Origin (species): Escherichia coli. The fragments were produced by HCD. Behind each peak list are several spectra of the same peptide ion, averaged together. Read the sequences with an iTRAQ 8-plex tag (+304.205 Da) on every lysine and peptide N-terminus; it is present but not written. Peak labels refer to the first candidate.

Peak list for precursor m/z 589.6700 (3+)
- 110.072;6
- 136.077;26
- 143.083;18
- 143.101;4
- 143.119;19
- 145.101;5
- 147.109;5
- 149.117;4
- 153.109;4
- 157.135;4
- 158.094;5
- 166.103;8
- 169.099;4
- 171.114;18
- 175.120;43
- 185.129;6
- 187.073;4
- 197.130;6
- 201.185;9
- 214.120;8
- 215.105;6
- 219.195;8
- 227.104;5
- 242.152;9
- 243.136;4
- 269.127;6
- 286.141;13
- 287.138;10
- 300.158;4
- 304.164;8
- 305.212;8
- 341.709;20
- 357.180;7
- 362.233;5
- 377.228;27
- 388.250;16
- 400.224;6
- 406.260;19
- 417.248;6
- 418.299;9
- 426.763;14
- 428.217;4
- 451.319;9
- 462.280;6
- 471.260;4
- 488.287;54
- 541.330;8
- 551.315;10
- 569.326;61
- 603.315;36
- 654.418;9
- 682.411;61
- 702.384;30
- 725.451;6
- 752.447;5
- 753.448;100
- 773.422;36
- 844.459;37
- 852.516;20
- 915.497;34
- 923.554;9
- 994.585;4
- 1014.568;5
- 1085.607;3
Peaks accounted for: 753.448 b4, 569.326 b2, 682.411 b3, 488.287 y4, 175.120 y1, 844.459 y8, 603.315 y5, 773.422 y7, 915.497 y9, 702.384 y6, 136.077 Y immonium, 852.516 b5, 406.260 b1, 143.119 int. AV-CO, 143.083 int. AA, 171.114 int. AV, 286.141 int. AVD, 287.138 y2-NH3, 551.315 b2-H2O, 242.152 int. AVA, 654.418 a3, 923.554 b6, 304.164 y2, 541.330 a2, 214.120 int. AAA, 305.212 cleaved tag, 357.180 int. AAVD, 400.224 y3-NH3, 417.248 y3, 725.451 a4, 215.105 int. VD, 185.129 int. LA, 158.094 y1-NH3, 1014.568 y10, 157.135 int. LA-CO, 994.585 b7, 300.158 int. DAL, 471.260 y4-NH3, 243.136 int. LE, 187.073 int. DA, 1085.607 y11
What it could be:
* TYLAVAAAVDALER	confident
Modifications: only the fixed ones
Share of listed intensity explained: 80%
Cleavages seen: 13 of 13
Protein match: PhoH-like protein (ybeZ, P0A9K3)
Order not shown by the fragments: none